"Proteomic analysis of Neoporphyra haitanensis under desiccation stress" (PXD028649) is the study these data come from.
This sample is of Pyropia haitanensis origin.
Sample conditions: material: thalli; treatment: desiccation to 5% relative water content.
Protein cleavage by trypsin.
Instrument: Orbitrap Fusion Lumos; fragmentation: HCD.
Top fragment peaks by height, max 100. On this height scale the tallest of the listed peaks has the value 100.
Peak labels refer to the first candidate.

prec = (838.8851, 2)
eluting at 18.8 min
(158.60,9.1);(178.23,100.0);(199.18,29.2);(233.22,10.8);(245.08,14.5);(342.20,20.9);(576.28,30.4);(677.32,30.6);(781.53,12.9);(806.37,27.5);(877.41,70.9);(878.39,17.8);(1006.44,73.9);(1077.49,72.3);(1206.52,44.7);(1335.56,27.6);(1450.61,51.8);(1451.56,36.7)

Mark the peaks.
a2 199.18, internal DE 245.08, b3 342.20, y6 576.28, y7 677.32, y8 806.37, y9 877.41, y10 1006.44, y11 1077.49, y12 1206.52, y13 1335.56, y14 1450.61

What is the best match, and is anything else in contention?
LLDEEAEAETGESGAR - 0.99

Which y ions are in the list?
y6, y7, y8, y9, y10, y11, y12, y13 and y14.

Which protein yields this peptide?
Uncharacterized protein (I4F81_000749, A0ACC3BJR0, Pyropia yezoensis), residues 87 to 102.

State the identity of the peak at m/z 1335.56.
What appears at m/z 1335.56 is y13, namely the last 13 residues (EEAEAETGESGAR), charge 1+.

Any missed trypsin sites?
None.